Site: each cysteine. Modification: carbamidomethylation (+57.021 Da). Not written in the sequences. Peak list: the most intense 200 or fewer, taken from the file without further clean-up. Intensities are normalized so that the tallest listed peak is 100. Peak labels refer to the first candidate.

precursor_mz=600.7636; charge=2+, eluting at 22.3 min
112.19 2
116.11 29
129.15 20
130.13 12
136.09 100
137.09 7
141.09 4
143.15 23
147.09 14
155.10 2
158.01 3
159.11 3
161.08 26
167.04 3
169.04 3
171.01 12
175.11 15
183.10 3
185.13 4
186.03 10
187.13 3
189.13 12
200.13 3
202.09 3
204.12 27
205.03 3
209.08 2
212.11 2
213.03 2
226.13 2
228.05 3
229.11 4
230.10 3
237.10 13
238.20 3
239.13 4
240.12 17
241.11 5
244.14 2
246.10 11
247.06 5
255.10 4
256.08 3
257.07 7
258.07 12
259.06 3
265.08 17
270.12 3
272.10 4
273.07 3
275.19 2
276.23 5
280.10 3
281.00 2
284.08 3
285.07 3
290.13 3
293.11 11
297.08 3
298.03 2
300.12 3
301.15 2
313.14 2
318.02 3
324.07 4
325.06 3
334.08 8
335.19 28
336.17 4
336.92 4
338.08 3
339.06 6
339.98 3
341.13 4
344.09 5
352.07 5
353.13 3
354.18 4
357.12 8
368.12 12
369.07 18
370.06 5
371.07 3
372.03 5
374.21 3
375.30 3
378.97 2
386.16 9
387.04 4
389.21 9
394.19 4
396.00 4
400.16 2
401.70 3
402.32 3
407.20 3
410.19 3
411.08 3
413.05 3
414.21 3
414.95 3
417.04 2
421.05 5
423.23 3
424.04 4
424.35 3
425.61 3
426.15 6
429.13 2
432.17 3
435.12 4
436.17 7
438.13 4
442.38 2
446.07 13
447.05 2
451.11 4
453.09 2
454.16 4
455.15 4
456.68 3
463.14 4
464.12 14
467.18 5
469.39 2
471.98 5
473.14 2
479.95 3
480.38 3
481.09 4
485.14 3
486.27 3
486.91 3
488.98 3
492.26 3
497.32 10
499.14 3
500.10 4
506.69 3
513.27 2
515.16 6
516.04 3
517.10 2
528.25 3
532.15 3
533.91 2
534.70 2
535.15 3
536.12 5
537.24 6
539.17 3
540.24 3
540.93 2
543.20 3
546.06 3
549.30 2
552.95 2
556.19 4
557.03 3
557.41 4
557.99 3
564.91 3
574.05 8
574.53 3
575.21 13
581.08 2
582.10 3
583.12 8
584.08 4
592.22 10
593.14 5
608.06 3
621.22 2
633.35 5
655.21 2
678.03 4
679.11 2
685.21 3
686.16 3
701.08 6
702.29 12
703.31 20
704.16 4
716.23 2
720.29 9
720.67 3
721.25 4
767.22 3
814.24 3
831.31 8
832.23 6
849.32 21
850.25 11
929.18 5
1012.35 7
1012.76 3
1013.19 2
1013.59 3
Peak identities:
ion	m/z
y1	147.09
y2	204.12
y3	335.19
y4	464.12
y6	720.29
y7	849.32
b2	189.13
y1-H2O	129.15
y2-H2O	186.03
y5-NH3	575.21
y6-H2O	702.29
y6-NH3	703.31
b2-H2O	171.01
b3-H2O	334.08
b4-H2O	463.14
a2	161.08
Y immonium	136.09
y6-NH3 M+1	704.16
y7 M+1	850.25
Sequence: STYEQQEMGK
How sure: 0.99
Alternative assignments: none in contention
Modifications: none
Monoisotopic mass: 1199.5129 Da
Explained intensity: 31%
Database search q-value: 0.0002
From protein: Murein DD-endopeptidase MepS/Murein LD-carboxypeptidase (mepS, P0AFV6)
Protein positions: 113-122
Taxon: Escherichia coli
Precursor neutral mass: 1199.513 Da
Residues whose order the peaks leave open: S1-T2

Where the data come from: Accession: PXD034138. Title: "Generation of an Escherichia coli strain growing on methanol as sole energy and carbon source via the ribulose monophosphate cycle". The sample was obtained from Escherichia coli. Sample conditions: material: cells. Proteolysis was carried out with trypsin. The measurements were made on Orbitrap Fusion Lumos. Fragment m/z values are accurate only to about 0.5.